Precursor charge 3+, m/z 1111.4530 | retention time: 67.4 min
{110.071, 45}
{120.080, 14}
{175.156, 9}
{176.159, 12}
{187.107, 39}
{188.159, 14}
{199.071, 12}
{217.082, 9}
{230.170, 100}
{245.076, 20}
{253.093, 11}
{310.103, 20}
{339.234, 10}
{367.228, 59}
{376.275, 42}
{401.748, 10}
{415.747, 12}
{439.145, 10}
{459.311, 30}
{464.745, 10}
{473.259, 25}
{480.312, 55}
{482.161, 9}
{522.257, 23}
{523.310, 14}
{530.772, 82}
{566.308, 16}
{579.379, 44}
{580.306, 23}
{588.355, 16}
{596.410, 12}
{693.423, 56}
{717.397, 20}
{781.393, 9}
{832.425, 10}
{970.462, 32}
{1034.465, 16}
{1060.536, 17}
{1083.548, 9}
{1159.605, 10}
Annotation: 110.071 (Imm-H), 120.080 (Imm-F), 217.082 (int. DE-CO), 230.170 (whole tag), 245.076 (int. DE), 253.093 (int. HD), 339.234 (a1), 367.228 (b1), 376.275 (y1), 415.747 (b5++), 459.311 (y2-CH4SO), 464.745 (b6-NH3++), 473.259 (b6++), 480.312 (b2), 482.161 (int. NHDD), 522.257 (b7-NH3++), 523.310 (y2), 530.772 (b7++), 579.379 (b3), 580.306 (b8++), 588.355 (y3-CH4SO), 693.423 (b4), 717.397 (y4-CH4SO), 781.393 (y4), 832.425 (y5-CH4SO), 1060.536 (b7), 1159.605 (b8)
Suggested sequence: (+229.16)-HIVNHDDVFEES(+79.97)EELS(+79.97)S(+79.97)DEEM(+15.99)K(+229.16)
Conf.: probable
Modified residues: a TMT 6/10/11-plex tag on the N-terminus, phosphorylation on S12, phosphorylation on S16, phosphorylation on S17, oxidation on M21 and a TMT 6/10/11-plex tag on K22; Chemical formula: C125[13C]8H207N30[15N]2O59P3S; Calculated monoisotopic mass: 3331.3324 Da; Precursor mass error: +1.4 ppm; Share of listed intensity explained: 79%; Protein's organism: Homo sapiens; Observed mass: 3331.337 Da

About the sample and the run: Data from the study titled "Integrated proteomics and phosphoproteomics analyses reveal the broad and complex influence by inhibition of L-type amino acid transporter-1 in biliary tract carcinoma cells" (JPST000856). Sample source (organism): Homo sapiens. Sample conditions: strain: KKU-100; material: biliary tract cancer cells; extract: IMAC phosphopeptide enrichment. The protein sample was treated with trypsin for digestion. Instrument | Q Exactive.